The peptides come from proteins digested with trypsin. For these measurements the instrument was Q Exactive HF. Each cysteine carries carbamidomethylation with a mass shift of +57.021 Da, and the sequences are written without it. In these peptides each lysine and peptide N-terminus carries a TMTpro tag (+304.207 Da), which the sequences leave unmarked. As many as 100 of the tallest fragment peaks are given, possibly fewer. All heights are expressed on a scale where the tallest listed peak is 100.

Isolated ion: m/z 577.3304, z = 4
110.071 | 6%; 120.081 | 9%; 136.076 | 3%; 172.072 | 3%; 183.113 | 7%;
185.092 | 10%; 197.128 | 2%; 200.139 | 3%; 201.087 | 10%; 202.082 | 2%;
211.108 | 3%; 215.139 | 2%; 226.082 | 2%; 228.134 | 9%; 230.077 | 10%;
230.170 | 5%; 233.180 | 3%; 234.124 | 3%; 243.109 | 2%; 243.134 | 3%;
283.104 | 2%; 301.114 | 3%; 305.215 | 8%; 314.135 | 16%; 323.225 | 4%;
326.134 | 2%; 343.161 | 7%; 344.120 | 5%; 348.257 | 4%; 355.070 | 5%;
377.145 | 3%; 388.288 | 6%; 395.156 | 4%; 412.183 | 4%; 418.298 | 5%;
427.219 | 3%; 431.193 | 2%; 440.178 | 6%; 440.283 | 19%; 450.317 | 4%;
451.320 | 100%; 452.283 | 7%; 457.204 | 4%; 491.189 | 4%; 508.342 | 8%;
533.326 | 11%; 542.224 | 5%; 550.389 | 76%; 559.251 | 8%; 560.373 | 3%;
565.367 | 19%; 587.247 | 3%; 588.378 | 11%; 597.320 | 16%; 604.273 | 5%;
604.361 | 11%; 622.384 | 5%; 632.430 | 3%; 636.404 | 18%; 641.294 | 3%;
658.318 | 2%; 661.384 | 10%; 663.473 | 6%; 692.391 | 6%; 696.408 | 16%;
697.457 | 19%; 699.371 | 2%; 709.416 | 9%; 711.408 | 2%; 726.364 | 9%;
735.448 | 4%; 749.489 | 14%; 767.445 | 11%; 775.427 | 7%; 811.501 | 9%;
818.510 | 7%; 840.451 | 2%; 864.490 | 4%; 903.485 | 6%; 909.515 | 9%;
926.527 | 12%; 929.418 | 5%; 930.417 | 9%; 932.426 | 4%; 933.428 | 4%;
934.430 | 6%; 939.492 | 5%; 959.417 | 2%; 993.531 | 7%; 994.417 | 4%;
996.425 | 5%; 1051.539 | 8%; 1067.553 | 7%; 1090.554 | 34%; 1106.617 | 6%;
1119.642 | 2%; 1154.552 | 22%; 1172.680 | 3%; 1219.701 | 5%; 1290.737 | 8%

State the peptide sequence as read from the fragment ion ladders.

Since the precursor at m/z 577.3304 has charge 4+, its neutral mass is 2305.292 Da.

Take water plus a proton (19.018) as the start and read the y series from the C-terminus:
y1 451.320: +432.302 = K(+304.21)
y2 588.378: +137.058 = H
y3 735.448: +147.070 = F
y4 864.490: +129.042 = E
y5 993.531: +129.041 = E
y6 1106.617: +113.086 = L/I
y7 1219.701: +113.084 = L/I
y8 1290.737: +71.036 = A
Last y ion to MH+: 1015.56 = unidentified residues

b ladder (N-terminus first), start = proton (1.007):
b1 418.298: +417.291 = L/I with the terminal +304.21
b2 533.326: +115.028 = D
b3 604.361: +71.035 = A
b4 661.384: +57.023 = G
b5 775.427: +114.043 = N
b6 903.485: +128.058 = Q

Between the cleavages of b 903.485 and y 1290.737, by the precursor mass: 113.09 = L/I

It matches LDAGNQLALIEEFHK, which is 2305.293 Da by calculation. Telling L from I takes more than these masses.

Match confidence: near certain
Peak assignments:
imm H 110.071
imm F 120.081
internal AGN 243.109
intact tag 305.215
b1 418.298
y1 451.320
b2 533.326
y2 588.378
b3 604.361
b4 661.384
y3 735.448
b5 775.427
y4 864.490
b6 903.485
y5 993.531
y6 1106.617
y7 1219.701
y8 1290.737